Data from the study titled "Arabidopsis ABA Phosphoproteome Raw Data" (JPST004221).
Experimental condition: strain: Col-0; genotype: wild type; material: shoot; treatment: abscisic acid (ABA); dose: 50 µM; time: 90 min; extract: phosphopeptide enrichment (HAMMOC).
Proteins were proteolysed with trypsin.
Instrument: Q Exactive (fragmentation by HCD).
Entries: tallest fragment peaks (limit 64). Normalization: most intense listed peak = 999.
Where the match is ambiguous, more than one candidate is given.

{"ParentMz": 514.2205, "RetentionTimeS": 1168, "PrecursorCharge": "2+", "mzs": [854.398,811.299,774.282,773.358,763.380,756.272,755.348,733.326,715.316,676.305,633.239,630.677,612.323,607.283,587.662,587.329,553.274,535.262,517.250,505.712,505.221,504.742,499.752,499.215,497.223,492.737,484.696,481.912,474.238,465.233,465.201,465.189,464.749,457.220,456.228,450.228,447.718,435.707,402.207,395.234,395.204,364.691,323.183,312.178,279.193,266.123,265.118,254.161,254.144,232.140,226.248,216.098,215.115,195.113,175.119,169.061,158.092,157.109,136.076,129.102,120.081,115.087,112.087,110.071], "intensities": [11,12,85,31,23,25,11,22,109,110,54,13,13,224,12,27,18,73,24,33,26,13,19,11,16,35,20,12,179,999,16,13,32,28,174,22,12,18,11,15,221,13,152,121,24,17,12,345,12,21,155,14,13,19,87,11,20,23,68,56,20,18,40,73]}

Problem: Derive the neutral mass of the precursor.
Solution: Evaluating 2 × (m/z − 1.00728) gives 1026.426 Da.

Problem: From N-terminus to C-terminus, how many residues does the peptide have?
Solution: 8 residues long.

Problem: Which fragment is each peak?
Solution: [(112.09, "immonium R-NH3"), (136.08, "immonium Y"), (157.11, "y1-H2O"), (158.09, "y1-NH3"), (175.12, "y1"), (215.12, "y2-NH3"), (232.14, "y2"), (254.16, "b2"), (323.18, "b3-H3PO4"), (395.20, "y3"), (465.23, "parent-H3PO4++"), (505.22, "parent-H2O++"), (505.71, "parent-NH3++"), (535.26, "b5-H3PO4"), (607.28, "y5"), (633.24, "b5"), (676.31, "y6-H3PO4"), (755.35, "b7-H3PO4"), (756.27, "y6-H2O"), (773.36, "y7-H3PO4"), (774.28, "y6")]

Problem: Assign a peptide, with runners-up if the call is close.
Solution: RPS(+79.97)PDYGR (confidence 99%)

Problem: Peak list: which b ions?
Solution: b2 and b5.